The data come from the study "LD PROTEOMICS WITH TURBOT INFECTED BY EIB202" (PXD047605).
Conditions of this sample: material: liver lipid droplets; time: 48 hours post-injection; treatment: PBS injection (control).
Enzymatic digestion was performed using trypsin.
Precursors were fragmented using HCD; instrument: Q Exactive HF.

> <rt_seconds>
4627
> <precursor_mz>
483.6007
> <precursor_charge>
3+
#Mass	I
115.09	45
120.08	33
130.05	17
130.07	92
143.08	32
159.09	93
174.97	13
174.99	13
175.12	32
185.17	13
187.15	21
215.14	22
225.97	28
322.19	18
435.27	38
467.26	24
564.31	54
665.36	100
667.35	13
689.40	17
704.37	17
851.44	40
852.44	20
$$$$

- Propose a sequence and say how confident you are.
  AAQTLLWTELFR (99%)

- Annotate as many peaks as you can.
  665.36 is y5+; 159.09 is W immonium; 564.31 is y4+; 115.09 is a2+; 851.44 is y6+; 435.27 is y3+; 120.08 is F immonium; 175.12 is y1+; 143.08 is b2+; 467.26 is b5-H2O+; 215.14 is int TL; 187.15 is int TL-CO; 322.19 is y2+

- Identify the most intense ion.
  That's y5+ at m/z 665.36, in other words the last 5 residues (TELFR), charge 1+.

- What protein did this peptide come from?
  NADH dehydrogenase [ubiquinone] iron-sulfur protein 8, mitochondrial (F2P81_010841, A0A6A4SWQ0), residues 182 to 193 (not unique: other genes encoding it, 1).

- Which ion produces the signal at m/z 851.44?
  m/z 851.44 = y6+; the last 6 residues (WTELFR), charge 1+.